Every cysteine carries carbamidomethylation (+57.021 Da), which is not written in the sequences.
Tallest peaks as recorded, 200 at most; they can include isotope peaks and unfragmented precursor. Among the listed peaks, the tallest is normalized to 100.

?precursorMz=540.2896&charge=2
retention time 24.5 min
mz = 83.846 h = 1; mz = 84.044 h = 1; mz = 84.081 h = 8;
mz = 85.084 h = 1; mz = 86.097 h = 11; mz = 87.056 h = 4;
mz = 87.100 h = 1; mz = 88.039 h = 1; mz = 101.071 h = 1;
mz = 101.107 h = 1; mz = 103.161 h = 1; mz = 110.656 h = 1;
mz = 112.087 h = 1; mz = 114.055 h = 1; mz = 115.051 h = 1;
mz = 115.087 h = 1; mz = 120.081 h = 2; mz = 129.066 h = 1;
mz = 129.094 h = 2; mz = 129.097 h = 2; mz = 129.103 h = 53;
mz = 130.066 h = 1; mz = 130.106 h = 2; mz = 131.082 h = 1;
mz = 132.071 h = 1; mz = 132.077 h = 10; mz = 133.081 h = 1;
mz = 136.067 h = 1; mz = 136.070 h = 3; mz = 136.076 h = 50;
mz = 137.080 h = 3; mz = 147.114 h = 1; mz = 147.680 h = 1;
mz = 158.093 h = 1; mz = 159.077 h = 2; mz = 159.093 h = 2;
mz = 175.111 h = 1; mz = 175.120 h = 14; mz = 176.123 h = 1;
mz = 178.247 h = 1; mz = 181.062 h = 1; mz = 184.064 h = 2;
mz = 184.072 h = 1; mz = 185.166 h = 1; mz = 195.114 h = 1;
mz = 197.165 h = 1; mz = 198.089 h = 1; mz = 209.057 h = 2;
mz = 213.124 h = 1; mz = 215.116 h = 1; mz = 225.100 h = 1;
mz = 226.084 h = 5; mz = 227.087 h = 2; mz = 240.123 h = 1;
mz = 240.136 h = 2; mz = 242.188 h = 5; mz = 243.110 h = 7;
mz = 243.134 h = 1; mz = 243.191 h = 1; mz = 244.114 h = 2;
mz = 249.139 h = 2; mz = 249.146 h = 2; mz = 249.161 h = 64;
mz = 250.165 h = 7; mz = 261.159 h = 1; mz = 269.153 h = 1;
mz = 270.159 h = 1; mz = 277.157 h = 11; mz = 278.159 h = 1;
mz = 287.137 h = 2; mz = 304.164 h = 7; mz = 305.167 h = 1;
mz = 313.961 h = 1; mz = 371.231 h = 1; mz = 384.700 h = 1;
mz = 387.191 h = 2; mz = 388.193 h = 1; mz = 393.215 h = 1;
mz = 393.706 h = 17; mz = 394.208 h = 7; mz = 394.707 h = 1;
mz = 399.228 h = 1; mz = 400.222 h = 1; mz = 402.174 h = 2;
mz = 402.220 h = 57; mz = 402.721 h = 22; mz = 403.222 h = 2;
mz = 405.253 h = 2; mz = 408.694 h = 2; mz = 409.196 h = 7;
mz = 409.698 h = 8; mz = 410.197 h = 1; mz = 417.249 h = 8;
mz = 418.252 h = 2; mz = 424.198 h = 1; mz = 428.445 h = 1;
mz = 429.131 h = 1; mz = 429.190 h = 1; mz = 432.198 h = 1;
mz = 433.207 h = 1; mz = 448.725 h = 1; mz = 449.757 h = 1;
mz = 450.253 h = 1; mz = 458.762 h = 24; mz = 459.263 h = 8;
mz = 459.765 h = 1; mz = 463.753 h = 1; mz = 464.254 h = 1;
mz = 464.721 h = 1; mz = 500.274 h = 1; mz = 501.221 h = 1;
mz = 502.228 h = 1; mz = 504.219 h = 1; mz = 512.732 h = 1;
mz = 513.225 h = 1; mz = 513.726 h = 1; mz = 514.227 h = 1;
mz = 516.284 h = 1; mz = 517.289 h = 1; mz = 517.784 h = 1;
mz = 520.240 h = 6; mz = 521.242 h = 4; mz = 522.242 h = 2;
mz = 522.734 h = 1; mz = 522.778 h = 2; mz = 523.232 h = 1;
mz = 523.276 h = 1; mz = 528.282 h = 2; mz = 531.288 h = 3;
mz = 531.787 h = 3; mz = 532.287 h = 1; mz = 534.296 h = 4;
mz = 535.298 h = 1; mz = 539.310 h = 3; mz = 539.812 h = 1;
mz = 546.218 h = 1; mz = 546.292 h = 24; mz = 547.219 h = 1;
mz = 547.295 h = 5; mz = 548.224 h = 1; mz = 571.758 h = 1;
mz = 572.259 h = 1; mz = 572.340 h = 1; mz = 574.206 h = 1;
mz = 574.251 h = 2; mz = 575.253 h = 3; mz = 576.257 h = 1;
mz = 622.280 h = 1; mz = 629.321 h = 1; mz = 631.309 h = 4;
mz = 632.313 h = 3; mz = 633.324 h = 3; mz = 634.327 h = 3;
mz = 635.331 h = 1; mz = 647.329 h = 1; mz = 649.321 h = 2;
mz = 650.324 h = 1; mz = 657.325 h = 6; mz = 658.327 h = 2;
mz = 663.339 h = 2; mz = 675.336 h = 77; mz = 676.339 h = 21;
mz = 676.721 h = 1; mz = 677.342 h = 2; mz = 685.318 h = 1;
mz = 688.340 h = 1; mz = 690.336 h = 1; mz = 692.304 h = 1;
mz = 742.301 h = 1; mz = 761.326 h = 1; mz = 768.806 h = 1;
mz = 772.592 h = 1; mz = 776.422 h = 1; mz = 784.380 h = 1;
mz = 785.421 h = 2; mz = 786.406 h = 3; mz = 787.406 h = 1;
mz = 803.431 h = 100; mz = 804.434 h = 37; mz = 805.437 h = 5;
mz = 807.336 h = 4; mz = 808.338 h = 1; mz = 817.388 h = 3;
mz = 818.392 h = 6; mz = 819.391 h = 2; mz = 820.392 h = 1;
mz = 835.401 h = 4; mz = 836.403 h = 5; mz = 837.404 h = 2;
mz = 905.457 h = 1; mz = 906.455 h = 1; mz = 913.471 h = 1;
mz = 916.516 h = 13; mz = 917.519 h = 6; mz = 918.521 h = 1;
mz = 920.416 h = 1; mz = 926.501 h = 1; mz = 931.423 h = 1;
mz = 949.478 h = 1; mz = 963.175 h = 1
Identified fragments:
175.120 y1
304.164 y2
417.249 y3
546.292 y4
675.336 y5
803.431 y6
402.220 y6^2+
916.516 y7
458.762 y7^2+
277.157 b2
405.253 b3
534.296 b4
663.339 b5
776.422 b6
158.093 y1-NH3
287.137 y2-NH3
400.222 y3-NH3
528.282 y4-H2O
657.325 y5-H2O
785.421 y6-H2O
786.406 y6-NH3
393.215 y6-H2O^2+
393.706 y6-NH3^2+
449.757 y7-H2O^2+
450.253 y7-NH3^2+
516.284 b4-H2O
249.161 a2
531.288 precursor-H2O^2+
242.188 internal-LK
243.134 internal-EL
371.231 internal-LKE
387.191 internal-KEE
500.274 internal-LKEE
501.221 internal-EELE
84.044 imm(E-H2O)
84.081 imm(K-NH3)
86.097 imm(L/I)
101.107 imm(K)
112.087 imm(R-NH3)
136.076 imm(Y)
85.084 imm(K-NH3) iso1
87.100 imm(L/I) iso1
137.080 imm(Y) iso1
176.123 y1 iso1
243.191 internal-LK iso1
250.165 a2 iso1
278.159 b2 iso1
305.167 y2 iso1
388.193 internal-KEE iso1
394.208 y6-NH3^2+ iso1
394.707 y6-NH3^2+ iso2
402.721 y6^2+ iso1
403.222 y6^2+ iso2
418.252 y3 iso1
459.263 y7^2+ iso1
459.765 y7^2+ iso2
517.289 b4-H2O iso1
531.787 precursor-H2O^2+ iso1
532.287 precursor-H2O^2+ iso2
535.298 b4 iso1
547.295 y4 iso1
658.327 y5-H2O iso1
676.339 y5 iso1
677.342 y5 iso2
787.406 y6-NH3 iso1
804.434 y6 iso1
805.437 y6 iso2
917.519 y7 iso1
918.521 y7 iso2
Best hit: YLKEELER (secure, 99%)
Mods: none; Chemical formula: C48H78N12O16; Theoretical neutral mass: 1078.5659 Da; Mass error: -1.1 ppm; Share of listed intensity explained: 72%; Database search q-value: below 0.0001; Order not fixed by the main ion series: none

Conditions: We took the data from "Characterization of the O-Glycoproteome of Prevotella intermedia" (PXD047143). The sample was sourced from Prevotella intermedia ATCC 25611 = DSM 20706. Conditions of this sample: strain: ATCC 25611. Cleaved with trypsin. These spectra were measured on Orbitrap Fusion Lumos.